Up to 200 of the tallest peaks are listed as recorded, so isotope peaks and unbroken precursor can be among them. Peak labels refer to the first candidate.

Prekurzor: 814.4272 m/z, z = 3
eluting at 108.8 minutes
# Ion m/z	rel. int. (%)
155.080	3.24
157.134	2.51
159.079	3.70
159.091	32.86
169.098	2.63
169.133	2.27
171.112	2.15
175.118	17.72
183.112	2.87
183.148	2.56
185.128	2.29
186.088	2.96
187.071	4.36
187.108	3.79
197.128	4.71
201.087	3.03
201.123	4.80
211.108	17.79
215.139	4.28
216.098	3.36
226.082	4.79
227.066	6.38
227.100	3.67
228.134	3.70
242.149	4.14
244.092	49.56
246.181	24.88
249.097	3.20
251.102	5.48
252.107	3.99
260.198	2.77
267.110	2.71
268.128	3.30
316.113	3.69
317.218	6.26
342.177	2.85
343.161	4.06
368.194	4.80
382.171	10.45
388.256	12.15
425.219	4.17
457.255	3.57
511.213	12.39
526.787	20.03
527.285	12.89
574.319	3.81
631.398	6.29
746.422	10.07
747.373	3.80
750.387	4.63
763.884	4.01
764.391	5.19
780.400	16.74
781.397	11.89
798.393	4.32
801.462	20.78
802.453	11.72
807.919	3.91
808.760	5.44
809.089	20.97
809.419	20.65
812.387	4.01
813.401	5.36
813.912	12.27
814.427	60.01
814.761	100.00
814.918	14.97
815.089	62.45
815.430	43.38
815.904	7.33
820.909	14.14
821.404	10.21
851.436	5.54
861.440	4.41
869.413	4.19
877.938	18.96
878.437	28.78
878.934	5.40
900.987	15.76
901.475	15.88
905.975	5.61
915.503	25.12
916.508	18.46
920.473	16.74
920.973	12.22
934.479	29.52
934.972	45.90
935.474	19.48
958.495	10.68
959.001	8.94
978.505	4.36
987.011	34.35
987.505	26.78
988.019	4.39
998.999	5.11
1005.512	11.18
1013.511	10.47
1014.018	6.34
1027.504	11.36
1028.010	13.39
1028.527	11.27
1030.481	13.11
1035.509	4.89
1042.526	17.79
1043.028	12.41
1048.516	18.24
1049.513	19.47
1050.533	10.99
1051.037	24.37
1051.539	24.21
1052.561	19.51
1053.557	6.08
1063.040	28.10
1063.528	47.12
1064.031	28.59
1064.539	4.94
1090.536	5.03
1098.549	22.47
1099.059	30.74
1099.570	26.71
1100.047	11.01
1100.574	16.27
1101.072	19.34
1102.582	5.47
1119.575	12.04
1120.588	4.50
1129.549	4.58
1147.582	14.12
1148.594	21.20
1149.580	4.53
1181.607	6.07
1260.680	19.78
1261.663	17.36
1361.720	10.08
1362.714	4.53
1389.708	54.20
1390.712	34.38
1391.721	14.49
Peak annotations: 246.181 [y2 +VK], 317.218 [y3 +A], 388.256 [y4 +A], 801.462 [y8], 915.503 [y9 +N], 1052.561 [y10 +H], 526.787 [y10++], 1181.607 [y11 +E], 211.108 [b2 +IN(-nh3)], 268.128 [b3 +G], 382.171 [b4 +N], 511.213 [b5 +E], 780.400 [b7 +IR], 934.479 [b9 +PG], 1048.516 [b10 +N], 1147.582 [b11 +V], 1260.680 [b12 +L], 1389.708 [b13 +E], 763.884 [b14++ +H], 820.909 [b15++ +N], 877.938 [b17++ +GG], 1027.504 [b19++ +LW], 1063.040 [b20++ +A], 1098.549 [b21++ +A], 900.987 [y17-NH3++], 251.102 [b3-NH3], 812.387 [b15-NH3++], 869.413 [b17-NH3++], 183.112 [a2], 1361.720 [a13], 808.760 [prec-NH3+++], 814.427 [prec+++], 155.080 [int. PG], 171.112 [int. GL], 216.098 [int. NE-CO], 226.082 [int. NE-H2O], 228.134 [int. GGL], 242.149 [int. AAV], 244.092 [int. NE], 249.097 [int. EH-H2O], 252.107 [int. HN], 267.110 [int. EH], 342.177 [int. NGGL], 368.194 [int. PGNV], 159.091 [immonium W], 527.285 [y10++ M+1], 764.391 [b14++ M+1], 781.397 [b7 M+1], 814.761 [prec+++ M+1], 815.089 [prec+++ M+2], 815.430 [prec+++ M+3], 821.404 [b15++ M+1], 878.437 [b17++ M+1], 878.934 [b17++ M+2], 916.508 [y9 M+1], 1028.010 [b19++ M+1], 1049.513 [b10 M+1], 1053.557 [y10 M+1], 1099.059 [b21++ M+1], 1099.570 [b21++ M+2], 1362.714 [a13 M+1], 1390.712 [b13 M+1], 1391.721 [b13 M+2]
Proposed sequence: IN(-nh3)GNEIRPGNVLEHNGGLWAAVK (confidence 40%); else INGN(-nh3)EIRPGNVLEHNGGLWAAVK (confidence 25%)

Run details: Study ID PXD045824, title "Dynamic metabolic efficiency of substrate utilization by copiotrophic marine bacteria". Species in the dataset: Alteromonas macleodii and Ruegeria pomeroyi DSS-3. Sample details: strain: DSS-3; material: cells; medium: acetate. Cleaved with trypsin. Run on Orbitrap Fusion.